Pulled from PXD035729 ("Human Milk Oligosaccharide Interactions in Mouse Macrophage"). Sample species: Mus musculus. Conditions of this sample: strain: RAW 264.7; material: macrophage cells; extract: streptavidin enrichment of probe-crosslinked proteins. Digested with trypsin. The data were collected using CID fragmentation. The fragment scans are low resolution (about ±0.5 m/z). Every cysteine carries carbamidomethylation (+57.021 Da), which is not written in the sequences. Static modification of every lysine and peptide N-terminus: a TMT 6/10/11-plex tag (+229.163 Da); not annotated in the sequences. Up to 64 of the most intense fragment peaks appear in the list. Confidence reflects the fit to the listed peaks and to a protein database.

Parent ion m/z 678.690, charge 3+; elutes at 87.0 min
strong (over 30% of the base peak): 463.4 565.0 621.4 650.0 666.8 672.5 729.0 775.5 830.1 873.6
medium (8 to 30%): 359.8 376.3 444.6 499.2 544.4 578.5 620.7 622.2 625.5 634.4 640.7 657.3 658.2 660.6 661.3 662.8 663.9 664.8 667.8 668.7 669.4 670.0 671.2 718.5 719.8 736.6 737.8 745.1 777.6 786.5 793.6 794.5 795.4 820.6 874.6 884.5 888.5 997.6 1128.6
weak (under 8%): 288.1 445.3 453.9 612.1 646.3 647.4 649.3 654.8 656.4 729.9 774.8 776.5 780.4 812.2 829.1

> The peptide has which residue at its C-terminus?
Lysine, written K.

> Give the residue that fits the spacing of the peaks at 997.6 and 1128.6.
Subtraction gives 131.0, which matches the residue mass of methionine (M) (131.0).

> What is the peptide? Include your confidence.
{"EGQPGGELMLGGTDSK": "99%"}

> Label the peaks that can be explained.
| m/z | ion |
|---|---|
| 376.3 | y1 |
| 453.9 | y7^2 |
| 463.4 | y2 |
| 544.4 | b3 |
| 565.0 | b9^2 |
| 578.5 | y3 |
| 621.4 | b10^2 |
| 640.7 | y10^2 |
| 650.0 | b11^2 |
| 718.5 | y5-H2O |
| 729.0 | b13^2 |
| 736.6 | y5 |
| 737.8 | y5 iso1 |
| 775.5 | y6-H2O |
| 777.6 | b14-H2O^2 |
| 786.5 | b14^2 |
| 793.6 | y6 |
| 794.5 | y6 iso1 |
| 830.1 | b15^2 |
| 884.5 | b7 |
| 888.5 | y7-H2O |
| 997.6 | b8 |
| 1128.6 | b9 |

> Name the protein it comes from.
Cathepsin D (Ctsd, P18242), residues 236 to 251; it is shared, with other genes numbering 1.